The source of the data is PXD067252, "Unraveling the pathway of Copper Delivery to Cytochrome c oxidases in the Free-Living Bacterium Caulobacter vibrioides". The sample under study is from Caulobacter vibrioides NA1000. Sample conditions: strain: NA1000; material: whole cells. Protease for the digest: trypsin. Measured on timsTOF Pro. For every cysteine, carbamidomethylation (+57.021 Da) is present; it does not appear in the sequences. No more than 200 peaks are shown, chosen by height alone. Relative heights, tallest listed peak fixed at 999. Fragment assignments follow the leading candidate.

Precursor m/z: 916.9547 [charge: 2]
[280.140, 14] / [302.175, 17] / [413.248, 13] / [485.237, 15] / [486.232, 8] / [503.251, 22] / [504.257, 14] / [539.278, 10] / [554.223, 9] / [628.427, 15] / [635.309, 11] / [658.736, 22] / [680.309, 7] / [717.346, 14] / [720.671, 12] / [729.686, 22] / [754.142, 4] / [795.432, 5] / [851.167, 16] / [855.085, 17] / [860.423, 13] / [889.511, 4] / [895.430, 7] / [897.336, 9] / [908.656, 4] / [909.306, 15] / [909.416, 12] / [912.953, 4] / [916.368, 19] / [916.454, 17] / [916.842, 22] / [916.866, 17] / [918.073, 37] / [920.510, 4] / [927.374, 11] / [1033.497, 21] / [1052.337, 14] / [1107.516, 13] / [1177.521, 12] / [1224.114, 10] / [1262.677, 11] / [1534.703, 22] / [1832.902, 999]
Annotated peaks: 503.25 = y4, 717.35 = y6, 1534.70 = y13, 485.24 = y4-H2O, 486.23 = y4-NH3, 1832.90 = precursor, 504.26 = y4 isotope
Putative IDs:
#1 KGLPFLSEDEVDEQAR 60%
#2 anything else 40%
Neutral mass: 1831.895 Da